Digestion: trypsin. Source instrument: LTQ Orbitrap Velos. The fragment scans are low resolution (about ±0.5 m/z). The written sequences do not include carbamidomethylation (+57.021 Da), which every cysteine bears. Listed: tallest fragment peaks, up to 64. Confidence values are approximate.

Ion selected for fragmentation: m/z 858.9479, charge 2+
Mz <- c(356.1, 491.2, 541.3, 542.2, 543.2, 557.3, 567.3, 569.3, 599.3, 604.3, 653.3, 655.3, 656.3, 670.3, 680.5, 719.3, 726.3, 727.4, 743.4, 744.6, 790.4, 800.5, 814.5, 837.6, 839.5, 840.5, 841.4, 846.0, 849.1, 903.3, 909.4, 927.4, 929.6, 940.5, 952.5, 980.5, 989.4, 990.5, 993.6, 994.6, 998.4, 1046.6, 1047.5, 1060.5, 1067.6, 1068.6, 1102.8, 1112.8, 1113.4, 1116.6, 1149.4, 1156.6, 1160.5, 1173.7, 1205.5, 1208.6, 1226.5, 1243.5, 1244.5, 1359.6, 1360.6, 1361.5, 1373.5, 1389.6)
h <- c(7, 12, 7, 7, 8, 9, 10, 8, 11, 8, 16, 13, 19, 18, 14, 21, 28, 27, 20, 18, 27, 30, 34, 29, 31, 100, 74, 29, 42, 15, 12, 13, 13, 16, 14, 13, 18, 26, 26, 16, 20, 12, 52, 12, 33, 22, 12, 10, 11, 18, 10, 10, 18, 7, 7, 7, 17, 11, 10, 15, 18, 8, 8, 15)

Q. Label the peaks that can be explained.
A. 491.2 is y(3) | 557.3 is b(5) | 604.3 is y(4) | 653.3 is b(6)-NH3 | 670.3 is b(6) | 719.3 is y(5) | 790.4 is y(6) | 814.5 is b(8) | 903.3 is y(7) | 909.4 is b(9)-H2O | 927.4 is b(9) | 980.5 is b(10)-H2O | 990.5 is y(8) | 998.4 is b(10) | 1047.5 is y(9) | 1113.4 is b(11) | 1160.5 is y(10) | 1208.6 is b(12)-H2O | 1226.5 is b(12) | 1389.6 is b(13)

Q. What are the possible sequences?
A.
  DNVDLLGSLADLYFR(+6): 0.99

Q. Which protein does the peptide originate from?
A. Anaphase-promoting complex subunit 7 (ANAPC7, Q9UJX3), residues 235 to 249.